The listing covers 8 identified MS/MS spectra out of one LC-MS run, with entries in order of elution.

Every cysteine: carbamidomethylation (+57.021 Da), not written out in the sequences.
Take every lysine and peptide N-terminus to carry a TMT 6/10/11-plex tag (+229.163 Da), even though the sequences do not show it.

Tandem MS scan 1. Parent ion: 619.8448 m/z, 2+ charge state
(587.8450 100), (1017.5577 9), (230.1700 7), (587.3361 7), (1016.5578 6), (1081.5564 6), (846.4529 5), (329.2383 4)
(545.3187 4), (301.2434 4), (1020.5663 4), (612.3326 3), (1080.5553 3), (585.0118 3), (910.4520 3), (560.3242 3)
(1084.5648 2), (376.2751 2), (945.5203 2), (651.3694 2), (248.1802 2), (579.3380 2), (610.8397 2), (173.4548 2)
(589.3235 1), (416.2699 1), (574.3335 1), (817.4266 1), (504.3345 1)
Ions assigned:
- y1 +K, 376.2751
- y2 +Q, 504.3345
- y3 +M(+15.99), 651.3694
- y6 +SGD, 910.4520
- b1 +V, 329.2383
- b2 +S, 416.2699
- y6-64, 846.4529
- a1, 301.2434
- prec-64^2, 587.8450
- prec-18^2, 610.8397
- tag ion, 230.1700
Proposed sequence: VSGDM(+15.99)QK
Match probability: 90%
Lower-ranked matches: none in contention
Formula: C46[13C]8H93N11[15N]2O17S
Error: +0.7 ppm
Bond coverage: 5 of 6
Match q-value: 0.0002
Species: Homo sapiens
Residues the ladder does not order: G3-D4

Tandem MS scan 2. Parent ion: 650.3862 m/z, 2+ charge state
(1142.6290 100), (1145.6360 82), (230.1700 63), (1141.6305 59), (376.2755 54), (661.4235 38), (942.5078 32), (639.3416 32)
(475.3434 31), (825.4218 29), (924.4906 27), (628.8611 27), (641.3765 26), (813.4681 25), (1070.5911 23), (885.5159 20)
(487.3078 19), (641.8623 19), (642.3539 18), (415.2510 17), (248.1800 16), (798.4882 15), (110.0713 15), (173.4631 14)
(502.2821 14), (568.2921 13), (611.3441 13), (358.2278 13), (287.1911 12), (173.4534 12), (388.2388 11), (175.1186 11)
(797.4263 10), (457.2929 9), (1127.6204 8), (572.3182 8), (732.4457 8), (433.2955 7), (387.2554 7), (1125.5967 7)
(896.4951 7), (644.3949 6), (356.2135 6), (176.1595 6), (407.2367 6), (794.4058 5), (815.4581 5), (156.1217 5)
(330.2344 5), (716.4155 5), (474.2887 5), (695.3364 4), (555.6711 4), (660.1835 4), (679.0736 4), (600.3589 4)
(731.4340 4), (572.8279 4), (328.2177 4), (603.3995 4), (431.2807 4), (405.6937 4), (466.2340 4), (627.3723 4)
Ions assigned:
- y1 +K, 376.2755
- y2 +V, 475.3434
- y3 +W, 661.4235
- y4 +H, 798.4882
- y5 +S, 885.5159
- b1 +G, 287.1911
- b2 +Q, 415.2510
- b3 +S, 502.2821
- b4 +H, 639.3416
- b5 +W, 825.4218
- b6 +V, 924.4906
- y3-17, 644.3949
- a2, 387.2554
- a3, 474.2887
- a4, 611.3441
- a5, 797.4263
- a6, 896.4951
- prec-18^2, 641.3765
- Imm-H, 110.0713
- tag ion, 230.1700
Proposed sequence: GQSHWVK
Match probability: 99%
Lower-ranked matches: none in contention
Formula: C54[13C]8H96N14[15N]2O14
Error: +6.0 ppm
Bond coverage: 6 of 6
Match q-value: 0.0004
Species: Homo sapiens
Residues the ladder does not order: none

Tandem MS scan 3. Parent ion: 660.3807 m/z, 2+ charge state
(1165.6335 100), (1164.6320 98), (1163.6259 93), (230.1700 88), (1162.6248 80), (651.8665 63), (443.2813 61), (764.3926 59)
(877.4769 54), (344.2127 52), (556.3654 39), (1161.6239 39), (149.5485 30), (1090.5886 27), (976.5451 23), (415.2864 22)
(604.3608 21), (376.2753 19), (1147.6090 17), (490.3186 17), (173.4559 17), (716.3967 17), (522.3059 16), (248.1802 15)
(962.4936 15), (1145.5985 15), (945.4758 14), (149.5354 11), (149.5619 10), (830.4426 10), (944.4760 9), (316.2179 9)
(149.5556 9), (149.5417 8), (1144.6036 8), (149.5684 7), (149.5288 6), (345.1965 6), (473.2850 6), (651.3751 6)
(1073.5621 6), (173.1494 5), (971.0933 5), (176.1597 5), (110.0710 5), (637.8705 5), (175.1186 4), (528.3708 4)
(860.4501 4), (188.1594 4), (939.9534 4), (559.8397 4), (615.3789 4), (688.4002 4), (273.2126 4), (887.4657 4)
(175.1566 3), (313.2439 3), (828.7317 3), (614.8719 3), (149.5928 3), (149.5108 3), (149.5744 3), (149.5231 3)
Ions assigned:
- y1 +K, 376.2753
- y2 +N, 490.3186
- y3 +N, 604.3608
- y4 +C, 764.3926
- y5 +I, 877.4769
- y6 +V, 976.5451
- b1 +N, 344.2127
- b2 +V, 443.2813
- b3 +I, 556.3654
- b4 +C, 716.3967
- b5 +N, 830.4426
- b6 +N, 944.4760
- y5-17, 860.4501
- a1, 316.2179
- a2, 415.2864
- a3, 528.3708
- a4, 688.4002
- prec-18^2, 651.3751
- prec-17^2, 651.8665
- tag ion, 230.1700
Proposed sequence: NVICNNK
Match probability: 99%
Lower-ranked matches: none in contention
Formula: C50[13C]8H100N14[15N]2O16S
Error: +2.7 ppm
Bond coverage: 6 of 6
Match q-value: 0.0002
Species: Homo sapiens
Residues the ladder does not order: none

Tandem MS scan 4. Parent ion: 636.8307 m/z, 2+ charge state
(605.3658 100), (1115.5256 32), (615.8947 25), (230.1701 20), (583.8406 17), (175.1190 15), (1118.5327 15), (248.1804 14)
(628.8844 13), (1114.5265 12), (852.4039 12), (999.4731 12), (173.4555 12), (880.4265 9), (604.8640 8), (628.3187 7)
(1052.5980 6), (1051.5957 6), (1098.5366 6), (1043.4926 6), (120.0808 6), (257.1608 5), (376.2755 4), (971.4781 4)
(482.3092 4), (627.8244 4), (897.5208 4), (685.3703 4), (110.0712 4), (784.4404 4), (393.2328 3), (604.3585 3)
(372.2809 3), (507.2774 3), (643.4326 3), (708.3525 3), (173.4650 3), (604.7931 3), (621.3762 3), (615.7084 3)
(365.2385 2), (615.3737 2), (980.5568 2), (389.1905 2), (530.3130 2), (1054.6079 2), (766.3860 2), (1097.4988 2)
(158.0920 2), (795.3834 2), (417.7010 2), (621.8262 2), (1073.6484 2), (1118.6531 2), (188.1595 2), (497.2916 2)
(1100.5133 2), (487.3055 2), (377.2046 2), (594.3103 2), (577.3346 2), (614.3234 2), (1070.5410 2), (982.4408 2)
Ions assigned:
- y1 +R, 175.1190
- y7, 766.3860
- y8 +N, 880.4265
- b1 +Y, 393.2328
- b2 +N, 507.2774
- b3 +S, 594.3103
- b4 +N, 708.3525
- b5 +S, 795.3834
- b6 +G, 852.4039
- b7 +F, 999.4731
- b8 +V, 1098.5366
- y1-17, 158.0920
- y2-17, 257.1608
- b7-17, 982.4408
- a1, 365.2385
- a7, 971.4781
- a8, 1070.5410
- prec-18^2, 627.8244
- prec-17^2, 628.3187
- Imm-F, 120.0808
- tag ion, 230.1701
Proposed sequence: YNSNSGFVR
Match probability: 99%
Lower-ranked matches: none in contention
Formula: C53[13C]4H86N15[15N]O17
Error: +0.6 ppm
Bond coverage: 8 of 8
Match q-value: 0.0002
Species: Homo sapiens
Residues the ladder does not order: none

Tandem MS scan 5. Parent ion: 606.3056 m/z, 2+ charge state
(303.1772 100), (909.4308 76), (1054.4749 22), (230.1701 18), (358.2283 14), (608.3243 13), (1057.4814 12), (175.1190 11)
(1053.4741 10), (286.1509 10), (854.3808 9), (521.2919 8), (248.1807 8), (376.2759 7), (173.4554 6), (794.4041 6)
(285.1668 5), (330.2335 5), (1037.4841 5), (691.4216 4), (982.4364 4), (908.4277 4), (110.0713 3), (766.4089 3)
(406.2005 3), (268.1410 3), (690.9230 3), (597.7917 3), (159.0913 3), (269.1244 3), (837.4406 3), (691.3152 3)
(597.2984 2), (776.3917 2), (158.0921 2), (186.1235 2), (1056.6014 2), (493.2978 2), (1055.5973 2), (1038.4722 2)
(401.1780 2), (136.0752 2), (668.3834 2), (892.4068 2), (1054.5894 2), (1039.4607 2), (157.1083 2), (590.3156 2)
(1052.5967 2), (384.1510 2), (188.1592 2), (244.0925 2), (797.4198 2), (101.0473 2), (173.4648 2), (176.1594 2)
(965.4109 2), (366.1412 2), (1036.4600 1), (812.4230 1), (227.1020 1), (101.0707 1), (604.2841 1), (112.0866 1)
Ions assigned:
- y1 +R, 175.1190
- y2 +Q, 303.1772
- y4 +WD, 604.2841
- y5 +S, 691.3152
- y6 +Y, 854.3808
- b1 +Q, 358.2283
- b2 +Y, 521.2919
- b3 +S, 608.3243
- b4 +W, 794.4041
- b5 +D, 909.4308
- b6 +Q, 1037.4841
- y1-18, 157.1083
- y1-17, 158.0921
- y2-18, 285.1668
- y2-17, 286.1509
- y3-17, 401.1780
- b3-18, 590.3156
- b4-18, 776.3917
- b5-17, 892.4068
- a1, 330.2335
- a2, 493.2978
- a4, 766.4089
- prec-18^2, 597.2984
- prec-17^2, 597.7917
- int. DQ, 244.0925
- Imm-Q, 101.0707
- Imm-R-17, 112.0866
- Imm-Y, 136.0752
- Imm-W, 159.0913
- tag ion, 230.1701
Proposed sequence: QYSWDQR
Match probability: 99%
Lower-ranked matches: none in contention
Formula: C51[13C]4H79N14[15N]O16
Error: +2.7 ppm
Bond coverage: 6 of 6
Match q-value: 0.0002
Species: Homo sapiens
Residues the ladder does not order: none

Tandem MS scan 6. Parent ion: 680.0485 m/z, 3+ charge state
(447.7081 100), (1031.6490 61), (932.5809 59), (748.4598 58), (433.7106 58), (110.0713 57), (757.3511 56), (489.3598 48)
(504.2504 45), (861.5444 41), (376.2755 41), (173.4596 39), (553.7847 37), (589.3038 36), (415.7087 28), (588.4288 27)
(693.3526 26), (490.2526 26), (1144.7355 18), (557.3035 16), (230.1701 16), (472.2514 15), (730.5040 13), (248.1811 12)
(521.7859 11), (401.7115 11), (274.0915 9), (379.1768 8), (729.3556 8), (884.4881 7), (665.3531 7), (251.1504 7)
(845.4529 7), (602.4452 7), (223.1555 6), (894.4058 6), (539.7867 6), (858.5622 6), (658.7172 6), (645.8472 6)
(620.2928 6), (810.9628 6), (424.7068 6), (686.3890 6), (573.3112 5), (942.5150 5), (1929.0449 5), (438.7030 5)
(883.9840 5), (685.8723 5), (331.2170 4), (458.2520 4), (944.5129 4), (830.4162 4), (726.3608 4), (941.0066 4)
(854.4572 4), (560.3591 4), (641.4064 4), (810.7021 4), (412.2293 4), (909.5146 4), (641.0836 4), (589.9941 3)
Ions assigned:
- y1 +K, 376.2755
- y2 +L, 489.3598
- y3 +V, 588.4288
- y4 +C, 748.4598
- y5 +L, 861.5444
- y6 +A, 932.5809
- y7 +V, 1031.6490
- y8 +I, 1144.7355
- y9^2 +H, 641.4064
- b4, 620.2928
- b5 +H, 757.3511
- b5^2, 379.1768
- b6 +H, 894.4058
- b6^2, 447.7081
- b7^2 +I, 504.2504
- b8^2 +V, 553.7847
- b9^2 +A, 589.3038
- b10^2 +L, 645.8472
- b5-64, 693.3526
- b6-64, 830.4162
- b6-18^2, 438.7030
- a1, 331.2170
- a5, 729.3556
- prec-64^3, 658.7172
- int. HI-28, 223.1555
- int. HI, 251.1504
- Imm-H, 110.0713
- tag ion, 230.1701
Proposed sequence: EM(+15.99)GGHHIVALCVLK
Match probability: 99%
Lower-ranked matches: none in contention
Formula: C84[13C]8H154N22[15N]2O23S2
Error: -1.6 ppm
Bond coverage: 10 of 13
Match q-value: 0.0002
Species: Homo sapiens
Residues the ladder does not order: E1-G4

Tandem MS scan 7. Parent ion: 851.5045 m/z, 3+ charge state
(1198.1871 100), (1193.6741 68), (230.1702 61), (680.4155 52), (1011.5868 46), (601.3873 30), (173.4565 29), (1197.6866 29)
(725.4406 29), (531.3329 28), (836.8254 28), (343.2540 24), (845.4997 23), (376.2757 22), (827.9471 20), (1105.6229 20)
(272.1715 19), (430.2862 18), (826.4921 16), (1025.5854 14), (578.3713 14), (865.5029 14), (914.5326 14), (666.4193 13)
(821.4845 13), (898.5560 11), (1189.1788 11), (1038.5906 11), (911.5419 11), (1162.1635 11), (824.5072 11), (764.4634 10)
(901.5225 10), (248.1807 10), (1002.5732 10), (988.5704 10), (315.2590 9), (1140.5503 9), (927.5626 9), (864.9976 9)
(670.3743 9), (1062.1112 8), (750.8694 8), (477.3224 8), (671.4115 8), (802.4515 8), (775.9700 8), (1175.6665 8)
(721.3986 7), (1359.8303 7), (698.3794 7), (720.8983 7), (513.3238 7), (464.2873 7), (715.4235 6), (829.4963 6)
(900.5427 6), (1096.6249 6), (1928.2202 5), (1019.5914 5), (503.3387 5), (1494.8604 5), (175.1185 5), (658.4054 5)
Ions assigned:
- y1 +K, 376.2757
- y2 +T, 477.3224
- y3 +T, 578.3713
- y4 +F, 725.4406
- y5 +V, 824.5072
- y6 +S, 911.5419
- y7 +N, 1025.5854
- y8 +A, 1096.6249
- y9 +P, 1193.6741
- y10^2 +K, 775.9700
- y11^2 +T, 826.4921
- y15^2, 1011.5868
- y16^2 +T, 1062.1112
- y17^2 +S, 1105.6229
- b1 +L, 343.2540
- b2 +S, 430.2862
- b3 +T, 531.3329
- b5 +PS, 715.4235
- b6 +S, 802.4515
- b7 +V, 901.5225
- b8 +T, 1002.5732
- b9 +K, 1359.8303
- b9^2, 680.4155
- b11^2 +PA, 764.4634
- b12^2 +N, 821.4845
- b13^2 +S, 864.9976
- b14^2 +V, 914.5326
- b16^2 +FT, 1038.5906
- y9-18, 1175.6665
- b3-18, 513.3238
- b9-18^2, 671.4115
- a1, 315.2590
- a3, 503.3387
- prec-18^3, 845.4997
- int. PSSVTK, 829.4963
- tag ion, 230.1702
- b13^2 iso1, 865.5029
Proposed sequence: LSTPSSVTKPANSVFTTK
Match probability: 99%
Lower-ranked matches: none in contention
Formula: C106[13C]12H197N24[15N]3O34
Error: +3.4 ppm
Bond coverage: 16 of 17
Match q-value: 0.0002
Species: Homo sapiens
Residues the ladder does not order: P4-S5

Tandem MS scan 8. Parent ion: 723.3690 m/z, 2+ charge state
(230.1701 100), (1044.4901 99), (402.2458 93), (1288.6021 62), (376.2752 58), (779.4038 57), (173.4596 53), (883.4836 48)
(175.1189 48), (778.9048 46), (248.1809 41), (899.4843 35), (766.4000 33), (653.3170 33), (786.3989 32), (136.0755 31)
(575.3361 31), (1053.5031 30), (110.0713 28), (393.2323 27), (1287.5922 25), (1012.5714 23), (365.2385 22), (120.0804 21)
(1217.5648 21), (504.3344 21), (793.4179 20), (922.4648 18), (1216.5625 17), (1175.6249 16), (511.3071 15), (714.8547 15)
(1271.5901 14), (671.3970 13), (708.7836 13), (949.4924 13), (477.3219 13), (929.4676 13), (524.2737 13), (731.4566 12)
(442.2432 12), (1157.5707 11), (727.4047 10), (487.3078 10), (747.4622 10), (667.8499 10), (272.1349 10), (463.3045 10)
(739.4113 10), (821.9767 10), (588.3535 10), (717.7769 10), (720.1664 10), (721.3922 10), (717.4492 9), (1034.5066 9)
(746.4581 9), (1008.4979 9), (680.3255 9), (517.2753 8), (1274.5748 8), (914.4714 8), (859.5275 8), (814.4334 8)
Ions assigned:
- y1 +R, 175.1189
- y3 +LN, 402.2458
- y4 +D, 517.2753
- y6 +LY, 793.4179
- y7 +E, 922.4648
- y8 +M, 1053.5031
- b1 +Y, 393.2323
- b2 +M, 524.2737
- b3 +E, 653.3170
- b4 +L, 766.4000
- b5 +Y, 929.4676
- b6 +D, 1044.4901
- b7 +L, 1157.5707
- y2-17, 272.1349
- a1, 365.2385
- prec-17^2, 714.8547
- Imm-Y, 136.0755
- tag ion, 230.1701
Proposed sequence: YMELYDLNR
Match probability: 99%
Lower-ranked matches: none in contention
Formula: C62[13C]4H101N14[15N]O19S
Error: +0.8 ppm
Bond coverage: 8 of 8
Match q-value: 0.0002
Species: Homo sapiens
Residues the ladder does not order: none

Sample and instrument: Organism of origin: Homo sapiens. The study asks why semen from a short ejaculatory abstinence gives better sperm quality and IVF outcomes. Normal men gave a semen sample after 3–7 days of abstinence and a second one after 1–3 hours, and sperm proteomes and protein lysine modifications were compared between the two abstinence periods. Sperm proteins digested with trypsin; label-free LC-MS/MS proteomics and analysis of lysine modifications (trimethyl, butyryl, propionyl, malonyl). The sample: material: sperm from semen; clinical group: normal. Digestion of the proteins employed trypsin. Instrument: Orbitrap Fusion, HCD.